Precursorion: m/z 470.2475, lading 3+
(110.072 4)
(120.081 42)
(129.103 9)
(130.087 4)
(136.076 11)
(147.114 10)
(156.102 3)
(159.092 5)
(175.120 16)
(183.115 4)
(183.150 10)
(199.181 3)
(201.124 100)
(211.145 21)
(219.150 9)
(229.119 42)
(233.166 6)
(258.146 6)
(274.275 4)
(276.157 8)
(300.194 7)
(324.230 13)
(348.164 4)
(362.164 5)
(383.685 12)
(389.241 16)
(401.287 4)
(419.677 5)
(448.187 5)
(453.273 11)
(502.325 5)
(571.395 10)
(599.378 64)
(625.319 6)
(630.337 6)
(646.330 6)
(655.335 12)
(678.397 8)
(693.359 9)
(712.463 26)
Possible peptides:
- VGMIAVNDGILLR with a calcium ion in place of two protons (+37.947 Da); the site is not settled: 40%
Marked peaks:
175.120 y1
655.335 y12^2
571.395 y5
129.103 a2
646.330 y12-H2O^2
401.287 y3

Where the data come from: Digestion of the proteins employed trypsin. Which fragmentation method? HCD.